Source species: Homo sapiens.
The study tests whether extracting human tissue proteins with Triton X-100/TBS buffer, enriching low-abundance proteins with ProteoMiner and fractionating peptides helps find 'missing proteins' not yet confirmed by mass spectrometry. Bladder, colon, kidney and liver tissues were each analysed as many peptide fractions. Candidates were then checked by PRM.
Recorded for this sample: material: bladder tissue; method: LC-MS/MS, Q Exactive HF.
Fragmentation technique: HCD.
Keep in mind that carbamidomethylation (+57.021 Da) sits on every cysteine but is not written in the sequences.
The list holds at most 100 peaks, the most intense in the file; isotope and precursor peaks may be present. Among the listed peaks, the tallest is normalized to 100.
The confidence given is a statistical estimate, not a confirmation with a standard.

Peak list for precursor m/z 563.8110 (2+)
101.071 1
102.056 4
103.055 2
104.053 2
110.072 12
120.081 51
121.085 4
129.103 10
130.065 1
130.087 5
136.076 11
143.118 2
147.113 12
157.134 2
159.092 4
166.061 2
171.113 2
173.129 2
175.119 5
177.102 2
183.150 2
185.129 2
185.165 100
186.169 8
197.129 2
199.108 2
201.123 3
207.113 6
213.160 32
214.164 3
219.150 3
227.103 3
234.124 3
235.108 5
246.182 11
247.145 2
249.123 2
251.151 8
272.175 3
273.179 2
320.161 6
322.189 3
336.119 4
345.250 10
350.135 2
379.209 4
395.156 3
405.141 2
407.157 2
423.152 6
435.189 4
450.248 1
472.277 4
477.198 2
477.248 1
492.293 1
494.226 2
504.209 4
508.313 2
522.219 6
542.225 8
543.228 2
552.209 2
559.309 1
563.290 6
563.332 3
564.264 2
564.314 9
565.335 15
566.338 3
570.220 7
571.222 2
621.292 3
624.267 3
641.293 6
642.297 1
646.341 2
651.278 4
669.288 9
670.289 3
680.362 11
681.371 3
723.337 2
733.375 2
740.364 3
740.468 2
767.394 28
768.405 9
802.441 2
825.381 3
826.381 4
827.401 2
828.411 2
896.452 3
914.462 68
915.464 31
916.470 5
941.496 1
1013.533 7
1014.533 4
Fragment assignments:
  147.113 y1
  246.182 y2
  345.250 y3
  508.313 y4
  680.362 y6
  767.394 y7
  914.462 y8
  1013.533 y9
  213.160 b2
  129.103 y1-H2O
  130.087 y1-NH3
  896.452 y8-H2O
  185.165 a2
  207.113 internal-FS-CO
  219.150 internal-VF-CO
  235.108 internal-FS
  247.145 internal-VF
  320.161 internal-GYV
  336.119 internal-DGY
  350.135 internal-FSD
  407.157 internal-FSDG
  423.152 internal-SDGY
  435.189 internal-DGYV
  120.081 immonium F
  136.076 immonium Y
  121.085 immonium F isotope
  186.169 a2 isotope
  214.164 b2 isotope
  681.371 y6 isotope
  915.464 y8 isotope
  916.470 y8 2nd isotope
  1014.533 y9 isotope
ID: LVFSDGYVVK
Certainty: secure, 99%
Not ruled out: none found
Modifications: none
Formula: C54H83N11O15
Calculated monoisotopic mass: 1125.6070 Da
Matched intensity: 67%
Bonds covered: 8 of 9
Order not shown by the fragments: D5-G6